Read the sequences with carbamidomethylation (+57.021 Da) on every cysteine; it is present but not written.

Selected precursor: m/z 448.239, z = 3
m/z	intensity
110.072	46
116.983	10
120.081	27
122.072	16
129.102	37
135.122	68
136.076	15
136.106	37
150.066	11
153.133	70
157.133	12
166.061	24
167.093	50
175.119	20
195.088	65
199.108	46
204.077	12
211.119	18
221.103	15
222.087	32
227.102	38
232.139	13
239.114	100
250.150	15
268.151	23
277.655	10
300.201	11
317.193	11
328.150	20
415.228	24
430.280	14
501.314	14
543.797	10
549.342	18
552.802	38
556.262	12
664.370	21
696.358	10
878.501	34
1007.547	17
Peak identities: {"110.07": "Imm-H", "120.08": "Imm-F", "135.12": "y1-H2O", "136.11": "y1-NH3", "153.13": "y1", "199.11": "int(PE-CO)", "211.12": "a2", "221.10": "b2-H2O", "227.10": "int(PE)", "239.11": "b2", "250.15": "y2-H2O", "328.15": "int(PET)", "415.23": "y3", "543.80": "y9-H2O++", "549.34": "y4", "552.80": "y9++", "556.26": "int(PETLD)", "664.37": "y5", "878.50": "y7", "1007.55": "y8"}
Ranking:
  THPETLDK(+6.02)FDK(+6.02)	firm, 99%
PTMs: a heavy SILAC label on K8 and a heavy SILAC label on K11
Molecular formula: C47[13C]12H91N15O20
Calculated mass: 1341.6967 Da
Matched intensity: 62%
Cleavages seen: 7 of 10
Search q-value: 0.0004
Source protein: Myoglobin (Mb, P04247)
Position in protein: 36-46

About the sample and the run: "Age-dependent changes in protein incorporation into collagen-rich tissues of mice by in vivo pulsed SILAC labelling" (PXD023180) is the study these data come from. In terms of species, the sample is from Mus musculus. The sample: treatment: pulsed SILAC heavy lysine diet. The peptides come from proteins digested with trypsin. Tandem mass spectra were obtained by HCD.